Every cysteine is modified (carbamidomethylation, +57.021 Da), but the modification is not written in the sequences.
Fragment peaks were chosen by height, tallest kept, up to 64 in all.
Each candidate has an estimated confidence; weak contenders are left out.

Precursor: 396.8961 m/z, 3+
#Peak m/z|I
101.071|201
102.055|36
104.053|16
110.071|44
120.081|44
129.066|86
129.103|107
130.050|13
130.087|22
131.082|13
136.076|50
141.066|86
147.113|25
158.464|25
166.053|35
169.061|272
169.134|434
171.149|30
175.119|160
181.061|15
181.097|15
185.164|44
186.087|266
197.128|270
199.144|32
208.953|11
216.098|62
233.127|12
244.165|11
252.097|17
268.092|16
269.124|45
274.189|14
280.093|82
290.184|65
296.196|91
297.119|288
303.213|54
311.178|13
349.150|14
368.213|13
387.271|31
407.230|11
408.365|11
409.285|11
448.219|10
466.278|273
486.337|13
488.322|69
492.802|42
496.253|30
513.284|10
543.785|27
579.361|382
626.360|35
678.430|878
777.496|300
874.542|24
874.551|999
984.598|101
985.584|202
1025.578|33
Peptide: EGQPVVLYKR (high)
Calculated monoisotopic mass: 1187.6663 Da
Share of listed intensity explained: 80%
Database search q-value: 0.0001
Taxon: Escherichia coli
Order not fixed by the main ion series: E1-Q3
Fragment ions: 101.071: imm Q | 102.055: a1 | 136.076: imm Y | 169.061: b2-18 | 169.134: int PV-28 | 171.149: int VV-28 | 175.119: y1 | 186.087: int GQ | 197.128: int PV | 199.144: int VV | 290.184: y4(2+) | 296.196: int PVV | 297.119: b3-18 | 303.213: y2 | 466.278: y3 | 579.361: y4 | 678.430: y5 | 777.496: y6 | 874.551: y7 | 985.584: y8-17

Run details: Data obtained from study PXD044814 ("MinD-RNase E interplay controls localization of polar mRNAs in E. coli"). The specimen is from Escherichia coli. Experimental condition: strain: chi1488 (minicell-producing); material: minicells (cell poles); extract: anti-GFP pull-down of MS2-GFP-bound RNA, on-bead tryptic digest. Digested with trypsin. Instrument: Q Exactive Plus. Multiply charged fragments may be listed at their singly charged m/z, since the data were charge-deconvoluted.